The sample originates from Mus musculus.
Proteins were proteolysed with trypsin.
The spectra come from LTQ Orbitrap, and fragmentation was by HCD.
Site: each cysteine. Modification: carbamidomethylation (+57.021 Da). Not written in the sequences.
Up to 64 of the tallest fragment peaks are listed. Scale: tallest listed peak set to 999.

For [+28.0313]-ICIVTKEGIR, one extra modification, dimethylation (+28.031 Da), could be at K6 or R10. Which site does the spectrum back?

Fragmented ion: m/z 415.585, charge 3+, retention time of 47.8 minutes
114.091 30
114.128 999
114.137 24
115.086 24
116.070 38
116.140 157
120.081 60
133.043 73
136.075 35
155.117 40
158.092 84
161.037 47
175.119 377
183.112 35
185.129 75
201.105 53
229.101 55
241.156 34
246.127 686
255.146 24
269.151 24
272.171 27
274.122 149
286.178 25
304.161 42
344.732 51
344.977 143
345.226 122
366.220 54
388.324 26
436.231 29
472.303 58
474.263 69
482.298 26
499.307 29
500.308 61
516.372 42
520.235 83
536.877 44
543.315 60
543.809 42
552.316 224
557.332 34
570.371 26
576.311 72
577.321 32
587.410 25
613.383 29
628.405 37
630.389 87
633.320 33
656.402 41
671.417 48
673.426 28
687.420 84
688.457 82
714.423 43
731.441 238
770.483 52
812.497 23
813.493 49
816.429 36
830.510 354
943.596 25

The location is K6: [+28.0313]-ICIVTK[+28.0313]EGIR. Supporting ion data: y1 at 175.119, y3 at 345.226 and y4 at 474.263. Fit: K6, not R10.

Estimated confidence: 0.90
Peak labels: a1 114.128; imm(C(cam)) 133.043; y1-NH3 158.092; y1 175.119; internal CI-CO 246.127; internal CI 274.122; internal K[+28.0313]E 286.178; y3 345.226; y6^2 366.220; y8^2 472.303; y4 474.263; y9-H2O^2 543.315; y9-NH3^2 543.809; y9^2 552.316; y5 630.389; y6-NH3 714.423; y6 731.441; y7-H2O 812.497; y7-NH3 813.493; y7 830.510; y8 943.596